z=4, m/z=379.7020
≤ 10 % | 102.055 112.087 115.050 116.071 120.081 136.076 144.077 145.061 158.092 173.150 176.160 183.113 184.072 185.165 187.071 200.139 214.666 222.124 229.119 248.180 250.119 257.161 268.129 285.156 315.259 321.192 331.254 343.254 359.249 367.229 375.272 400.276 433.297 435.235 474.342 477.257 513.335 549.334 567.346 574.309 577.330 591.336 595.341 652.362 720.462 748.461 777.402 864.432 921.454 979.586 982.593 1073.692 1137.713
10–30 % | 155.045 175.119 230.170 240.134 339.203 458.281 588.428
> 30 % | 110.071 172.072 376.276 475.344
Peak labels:
175.119 y1
591.336 y4
777.402 y6
864.432 y7
921.454 y8
343.254 b1
458.281 b2
595.341 b3
652.362 b4
158.092 y1-NH3
477.257 y3-NH3
574.309 y4-NH3
577.330 b3-H2O
315.259 a1
567.346 a3
102.055 imm E
110.071 imm H
112.087 imm R-NH3
136.076 imm Y
230.170 cleaved tag
Call: (tmt)-LDHGSGEPYRR (prob. 99%)
Mods: a TMT 6/10/11-plex tag on the N-terminus | Chemical formula: C62[13C]4H103N20[15N]O20 | Calculated mass: 1514.7793 Da | Precursor error: -0.3 ppm | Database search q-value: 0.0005 | Protein match: TSC22 domain family protein 2 (TSC22D2, O75157) | Organism: Homo sapiens | Residues the ladder does not order: G6-E7, P8-R10

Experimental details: Organism of origin: Homo sapiens. Sample conditions: material: esophageal biopsy; multiplexed: Barrett's esophagus, paired adjacent normal and non-Barrett's control biopsies. The digesting enzyme was trypsin. Data were collected on Q Exactive HF-X. Note that fragments of known charge are reported as if singly charged.